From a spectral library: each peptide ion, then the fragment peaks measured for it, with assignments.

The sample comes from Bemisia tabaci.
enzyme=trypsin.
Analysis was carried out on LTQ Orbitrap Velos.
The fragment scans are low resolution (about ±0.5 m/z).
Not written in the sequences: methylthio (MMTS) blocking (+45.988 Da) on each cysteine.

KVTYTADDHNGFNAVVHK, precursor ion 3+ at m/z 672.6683
    (482.4 3) (y4)
    (493.4 4)
    (502.5 3)
    (516.3 5)
    (552.5 3)
    (553.3 4) (y5)
    (561.9 13) (y10^2)
    (564.4 3)
    (573.3 14) (b10^2)
    (601.6 4)
    (602.4 4)
    (610.5 9) (y11-H2O^2)
    (611.2 3)
    (618.2 4)
    (619.5 37) (y11^2)
    (620.5 3)
    (623.9 7)
    (624.5 14)
    (629.8 5)
    (630.5 10)
    (649.2 4)
    (652.0 4)
    (655.3 17)
    (656.3 4)
    (661.1 68)
    (661.7 21)
    (663.6 4)
    (664.4 9) (b6)
    (712.5 7)
    (732.4 3)
    (754.0 5)
    (759.4 3)
    (762.9 12) (y14^2)
    (767.7 5)
    (768.5 8)
    (779.3 18) (b7)
    (780.5 6) (b7 iso1)
    (808.5 3)
    (809.5 3)
    (817.6 13) (b15^2)
    (835.9 3)
    (844.6 11) (y15^2)
    (845.5 4)
    (853.4 4)
    (857.7 4)
    (858.5 5)
    (867.1 18) (b16^2)
    (868.0 6)
    (871.4 13) (y8)
    (872.4 6) (y8 iso1)
    (877.5 5)
    (886.1 24) (y16-H2O^2)
    (886.9 12)
    (895.0 100) (y16^2)
    (895.9 25)
    (926.7 6)
    (927.6 3)
    (935.6 33) (b17^2)
    (936.4 15)
    (944.6 61) (y17^2)
    (945.4 21)
    (985.4 7) (y9)
    (986.4 6) (y9 iso1)
    (1031.4 3) (b9)
Confidence: 99%

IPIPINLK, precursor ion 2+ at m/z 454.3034
    (183.2 8) (a2)
    (211.2 15) (b2)
    (235.2 1)
    (293.0 1)
    (320.8 3)
    (324.5 9)
    (325.6 2)
    (349.6 9) (y6^2)
    (360.1 1)
    (369.2 16)
    (370.0 1)
    (389.5 3)
    (398.0 100) (y7^2)
    (426.4 1)
    (436.3 3)
    (437.4 2)
    (444.7 3)
    (445.6 4)
    (447.8 2)
    (487.3 1)
    (502.4 3)
    (503.4 1)
    (518.3 1)
    (566.8 4)
    (572.1 2)
    (572.9 3)
    (584.4 73) (y5)
    (585.4 11) (y5 iso1)
    (624.3 2)
    (624.9 1)
    (639.4 2)
    (697.4 24) (y6)
    (698.4 4) (y6 iso1)
    (761.5 1) (b7)
    (794.5 13) (y7)
    (795.4 3) (y7 iso1)
Confidence: 99%

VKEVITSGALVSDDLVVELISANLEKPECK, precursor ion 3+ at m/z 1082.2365
    (522.2 17) (y4)
    (569.4 10) (b5)
    (650.3 11) (y5 or b13^2)
    (670.4 8) (b6)
    (757.6 10) (b7)
    (814.5 14) (b8)
    (885.5 14) (b9)
    (886.5 11)
    (916.4 7) (y16^2)
    (981.4 9)
    (984.5 8) (b19^2)
    (998.5 13) (b10)
    (999.5 10) (b10 iso1)
    (1006.4 10) (y8)
    (1018.4 23)
    (1031.2 12) (y18^2)
    (1049.3 17) (y29^3)
    (1065.5 9) (y19-H2O^2)
    (1067.8 7)
    (1070.6 10)
    (1097.5 9) (b11)
    (1124.2 41) (y20^2)
    (1125.1 15)
    (1164.5 28) (y10)
    (1165.4 15) (y10 iso1)
    (1166.5 7)
    (1177.3 11) (b23^2)
    (1180.8 34) (y21^2)
    (1181.7 12)
    (1196.6 9)
    (1201.2 7)
    (1202.5 11)
    (1203.8 22)
    (1204.7 13)
    (1205.9 13)
    (1215.8 14)
    (1216.7 24)
    (1224.6 7) (b24-H2O^2)
    (1244.8 60) (y23^2)
    (1245.7 35)
    (1249.9 7)
    (1261.0 7)
    (1277.5 15) (y11)
    (1278.5 10) (y11 iso1)
    (1288.2 58) (y24^2)
    (1289.1 27)
    (1330.0 7)
    (1338.8 100) (y25^2)
    (1339.6 51)
    (1342.7 7)
    (1343.6 11)
    (1390.7 9) (y12)
    (1395.3 55) (y26^2)
    (1396.2 45)
    (1405.3 7)
    (1444.9 25) (y27^2)
    (1445.7 12)
    (1475.4 7) (b28^2)
    (1509.4 35) (y28^2)
    (1510.3 20)
    (1519.6 7) (y13)
    (1614.7 10)
    (1618.7 7) (y14)
    (1619.8 7) (y14 iso1)
Confidence: 99%

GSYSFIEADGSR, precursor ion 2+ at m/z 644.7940
    (262.3 3) (y2)
    (290.3 4)
    (319.5 12)
    (343.5 3)
    (377.3 4)
    (395.4 8)
    (434.3 29) (y4)
    (435.4 3) (y4 iso1)
    (448.0 3)
    (456.4 8)
    (463.4 6)
    (478.1 3)
    (489.3 6)
    (496.3 4)
    (505.2 40) (y5)
    (506.2 21)
    (507.2 4)
    (514.3 4) (a5)
    (524.1 31) (b5-H2O)
    (525.2 4) (b5-H2O iso1)
    (542.2 21) (b5)
    (563.5 3)
    (569.3 3)
    (570.3 3)
    (572.8 25) (y10^2)
    (580.2 4)
    (592.3 4)
    (609.3 4)
    (612.4 18)
    (613.4 4)
    (615.5 3)
    (616.3 6)
    (617.5 3)
    (619.3 11)
    (620.3 5)
    (626.6 21)
    (627.3 19) (a6)
    (634.2 93) (y6)
    (635.6 84) (prec-H2O^2)
    (636.3 26)
    (637.3 9)
    (655.3 11) (b6)
    (729.4 4) (y7-H2O)
    (739.9 3)
    (747.3 100) (y7)
    (748.3 18) (y7 iso1)
    (766.3 12) (b7-H2O)
    (767.3 3) (b7-H2O iso1)
    (782.2 3)
    (784.2 20) (b7)
    (785.3 4) (b7 iso1)
    (837.3 9) (b8-H2O)
    (855.3 16) (b8)
    (856.3 3) (b8 iso1)
    (876.4 6) (y8-H2O)
    (894.3 35) (y8)
    (895.4 9) (y8 iso1)
    (970.3 13) (b9)
    (971.4 3) (b9 iso1)
    (981.3 26) (y9)
    (982.4 6) (y9 iso1)
    (1027.1 5)
    (1046.4 4)
    (1114.2 4) (b11)
Confidence: 99%

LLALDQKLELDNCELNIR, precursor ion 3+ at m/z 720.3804
    (288.4 10) (y2)
    (298.4 4) (b3)
    (402.4 5)
    (513.0 4) (b9^2)
    (515.4 9) (y4)
    (516.4 3) (y4 iso1)
    (568.3 4) (y9^2)
    (569.3 4) (b10^2)
    (586.7 4)
    (610.9 8)
    (627.0 10) (b11^2)
    (644.4 12) (y5)
    (645.4 4) (y5 iso1)
    (663.2 4)
    (680.1 9)
    (683.7 6)
    (687.8 7)
    (691.4 4)
    (692.2 4)
    (696.5 5)
    (705.6 7)
    (708.7 7)
    (709.4 4)
    (711.5 11)
    (737.7 4)
    (753.6 4) (y12^2)
    (758.5 8) (b13^2)
    (760.6 4)
    (766.6 3)
    (793.3 12) (y6)
    (794.3 4) (y6 iso1)
    (795.5 4)
    (809.1 4)
    (814.4 5)
    (817.2 8)
    (823.0 9) (b14^2)
    (830.7 9)
    (831.4 4)
    (863.2 4)
    (866.1 4)
    (873.3 4)
    (874.3 8)
    (874.9 17) (y14^2)
    (875.5 20)
    (879.7 100) (b15^2)
    (880.5 30)
    (907.4 8) (y7)
    (916.9 10)
    (922.5 15) (y15-H2O^2)
    (923.6 5)
    (931.5 22) (y15^2)
    (932.4 7)
    (936.5 7) (b16^2)
    (958.1 13) (y16-H2O^2)
    (959.1 14)
    (967.0 91) (y16^2)
    (967.8 17)
    (993.1 9) (b17^2)
    (1022.3 8)
    (1023.5 7) (y17^2)
    (1024.4 8) (b9)
    (1025.5 4) (b9 iso1)
    (1152.3 15)
    (1153.3 9)
Confidence: 99%

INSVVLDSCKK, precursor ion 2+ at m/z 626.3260
    (228.2 9) (b2)
    (292.3 9)
    (297.3 12)
    (315.3 6)
    (343.6 6)
    (369.6 7)
    (378.4 6)
    (391.5 10)
    (396.5 6)
    (400.5 6)
    (450.0 19)
    (489.0 6)
    (496.4 6) (b5-NH3)
    (511.3 36) (y4)
    (512.6 23) (y9^2)
    (513.3 12) (b5)
    (531.4 14)
    (552.4 6)
    (557.0 13)
    (561.0 11)
    (569.9 42) (y10^2)
    (575.4 6)
    (584.3 9)
    (585.4 7)
    (586.5 9)
    (603.7 6)
    (607.6 6)
    (608.4 20)
    (609.3 17)
    (616.6 68)
    (617.5 100) (prec-H2O^2)
    (618.3 12)
    (666.3 14)
    (667.3 6)
    (739.3 47) (y6)
    (740.4 15) (y6 iso1)
    (741.4 8)
    (742.5 55)
    (743.4 23)
    (747.4 16)
    (769.4 7)
    (790.4 7)
    (792.1 36)
    (792.9 10)
    (794.3 16)
    (795.3 8)
    (813.5 6)
    (838.3 71) (y7)
    (839.3 24) (y7 iso1)
    (898.3 14)
    (899.4 10)
    (937.4 15) (y8)
    (938.4 8) (y8 iso1)
    (941.4 17)
    (958.3 13)
    (976.5 6)
    (977.4 7) (b9)
    (1007.3 7) (y9-NH3)
    (1015.4 6)
    (1021.3 8)
    (1022.3 9)
    (1024.3 47) (y9)
    (1025.3 22) (y9 iso1)
    (1105.3 8) (b10)
Confidence: 99%